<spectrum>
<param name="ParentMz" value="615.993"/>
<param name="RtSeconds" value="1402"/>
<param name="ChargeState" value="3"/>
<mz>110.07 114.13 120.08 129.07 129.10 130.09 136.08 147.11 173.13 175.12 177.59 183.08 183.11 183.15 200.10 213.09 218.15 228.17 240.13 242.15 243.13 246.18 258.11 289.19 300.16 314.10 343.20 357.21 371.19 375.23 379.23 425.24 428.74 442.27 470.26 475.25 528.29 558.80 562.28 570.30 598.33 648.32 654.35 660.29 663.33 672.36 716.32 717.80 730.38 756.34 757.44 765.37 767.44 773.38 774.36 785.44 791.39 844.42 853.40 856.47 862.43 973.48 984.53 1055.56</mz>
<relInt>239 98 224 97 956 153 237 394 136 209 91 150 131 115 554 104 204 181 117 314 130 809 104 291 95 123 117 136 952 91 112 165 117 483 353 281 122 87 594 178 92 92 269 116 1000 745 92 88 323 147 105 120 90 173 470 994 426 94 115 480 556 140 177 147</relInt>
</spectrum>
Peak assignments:
- 147.11: y1 +K
- 218.15: y2 +A
- 289.19: y3 +A
- 475.25: y5 +GE
- 562.28: y6 +S
- 663.33: y7 +T
- 791.39: y8 +Q
- 862.43: y9 +A
- 672.36: b6
- 785.44: b7 +I
- 856.47: b8 +A
- 428.74: b8^2
- 984.53: b9 +Q
- 528.29: b10^2 +A
- 129.10: y1-18
- 130.09: y1-17
- 773.38: y8-18
- 774.36: y8-17
- 844.42: y9-18
- 654.35: b6-18
- 767.44: b7-18
- 757.44: a7
- 200.10: int(AQ)
- 258.11: int(GEA)
Likeliest peptide: KLVDDTIAQAQTSGEAAK
Match probability: 99%
Elemental formula: C77H132N22O30
Cleavages seen: 11 of 17
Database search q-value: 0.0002
Stretches of unproven order: K1-T6, G14-E15

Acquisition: Digested with trypsin. Mass spectrometer: Q Exactive. Fragmentation method: HCD.